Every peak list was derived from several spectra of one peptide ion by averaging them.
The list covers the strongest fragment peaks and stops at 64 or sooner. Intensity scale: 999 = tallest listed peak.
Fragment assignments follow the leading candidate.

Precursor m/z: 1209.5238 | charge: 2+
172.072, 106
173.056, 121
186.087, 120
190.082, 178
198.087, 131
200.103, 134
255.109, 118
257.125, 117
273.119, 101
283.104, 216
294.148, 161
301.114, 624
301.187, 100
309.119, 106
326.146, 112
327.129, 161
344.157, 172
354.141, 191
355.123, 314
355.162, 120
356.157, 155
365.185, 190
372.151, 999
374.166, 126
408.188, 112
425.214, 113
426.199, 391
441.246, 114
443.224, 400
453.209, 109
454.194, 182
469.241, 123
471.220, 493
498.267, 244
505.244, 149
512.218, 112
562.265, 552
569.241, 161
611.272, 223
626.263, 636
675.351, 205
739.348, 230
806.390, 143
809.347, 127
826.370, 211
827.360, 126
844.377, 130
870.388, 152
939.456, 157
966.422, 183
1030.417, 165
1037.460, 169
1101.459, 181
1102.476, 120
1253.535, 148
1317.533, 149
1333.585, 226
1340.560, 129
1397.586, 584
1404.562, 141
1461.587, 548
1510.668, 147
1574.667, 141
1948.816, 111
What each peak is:
- 294.148: y2
- 365.185: y3
- 512.218: y4
- 569.241: y5
- 626.263: y6
- 739.348: y7
- 870.388: y8
- 1030.417: y9
- 1101.459: y10
- 1317.533: y12
- 1404.562: y13
- 1461.587: y14
- 1574.667: y15
- 173.056: b2
- 301.114: b3
- 372.151: b4
- 471.220: b5
- 844.377: b9
- 301.187: y3-CH4SO
- 505.244: y5-CH4SO
- 562.265: y6-CH4SO
- 675.351: y7-CH4SO
- 806.390: y8-CH4SO
- 966.422: y9-CH4SO
- 1037.460: y10-CH4SO
- 1253.535: y12-CH4SO
- 1340.560: y13-CH4SO
- 1397.586: y14-CH4SO
- 1510.668: y15-CH4SO
- 283.104: b3-H2O
- 354.141: b4-H2O
- 355.123: b4-NH3
- 453.209: b5-H2O
- 454.194: b5-NH3
- 611.272: b7-H2O
- 826.370: b9-H2O
- 827.360: b9-NH3
- 939.456: b10-H2O
- 273.119: a3
- 344.157: a4
- 443.224: a5
- 186.087: int(GQ)
- 200.103: int(QA)
- 257.125: int(GQA)
- 374.166: int(GTNT)
- 1102.476: y10 iso1
Ranked matches:
1. N(deam)GQAVGTNTIGSSEAC(cam)MLGGM(ox)AM(ox)K (0.99)
PTMs: deamidation on N1, carbamidomethylation on C16, oxidation on M21 and oxidation on M23
Calculated monoisotopic mass: 2417.0331 Da
Bond coverage: 17 of 23
Residues whose order the peaks leave open: N1-G2, G6-T9, S13-E14, M23-K24

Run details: Species: Escherichia coli. MS/MS fragmentation: HCD.